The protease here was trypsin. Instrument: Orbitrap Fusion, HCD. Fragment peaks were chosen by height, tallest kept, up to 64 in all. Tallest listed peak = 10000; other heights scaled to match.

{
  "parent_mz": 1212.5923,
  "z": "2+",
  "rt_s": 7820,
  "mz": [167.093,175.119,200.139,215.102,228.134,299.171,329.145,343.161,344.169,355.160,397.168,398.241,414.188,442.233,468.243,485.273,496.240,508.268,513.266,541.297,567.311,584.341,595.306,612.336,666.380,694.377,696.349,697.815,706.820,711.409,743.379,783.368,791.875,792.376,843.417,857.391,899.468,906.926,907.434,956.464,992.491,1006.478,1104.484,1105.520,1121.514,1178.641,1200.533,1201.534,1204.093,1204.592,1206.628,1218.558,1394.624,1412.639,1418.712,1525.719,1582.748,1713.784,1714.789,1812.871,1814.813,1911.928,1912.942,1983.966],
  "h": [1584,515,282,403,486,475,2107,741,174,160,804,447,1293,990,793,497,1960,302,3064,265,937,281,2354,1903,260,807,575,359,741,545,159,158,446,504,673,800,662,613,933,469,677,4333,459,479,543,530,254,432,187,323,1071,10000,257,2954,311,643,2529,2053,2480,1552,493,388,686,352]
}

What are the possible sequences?
VDNLAVVMGLH(+57.02)PDYFTSFWR
Conf.: 0.90

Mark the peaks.
ion	m/z
y1	175.119
internal NL-28	200.139
b2	215.102
internal NL	228.134
internal NLA	299.171
b3	329.145
internal DNL	343.161
y2-17	344.169
internal NLAV	398.241
b4	442.233
a5	485.273
b5-17	496.240
y3	508.268
b5	513.266
a6	584.341
y4	595.306
b6	612.336
b7-17	694.377
y5	696.349
y10-18^2	697.815
y10^2	706.820
b7	711.409
y12-17^2	783.368
y12^2	791.875
y12^2 iso1	792.376
y6	843.417
y13^2	857.391
b9	899.468
y14^2	906.926
y14^2 iso1	907.434
y15^2	956.464
y7	1006.478
y8-17	1104.484
y8	1121.514
a11	1178.641
y9-18	1200.533
y9-17	1201.534
precursor-17^2	1204.093
precursor-17^2 iso1	1204.592
b11	1206.628
y9	1218.558
y10-18	1394.624
y10	1412.639
b13	1418.712
y11	1525.719
y12	1582.748
y13	1713.784
y13 iso1	1714.789
y14	1812.871
y15	1911.928
y15 iso1	1912.942

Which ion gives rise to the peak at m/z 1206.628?
That peak, m/z 1206.628, is b11: the first 11 residues (VDNLAVVMGLH), charge 1+.

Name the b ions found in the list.
b2, b3, b4, b5, b6, b7, b9, b11 and b13.

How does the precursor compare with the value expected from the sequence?
m/z calculated: 1212.5939. Resulting error: -1.3 ppm.

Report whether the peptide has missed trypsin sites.
No missed cleavages.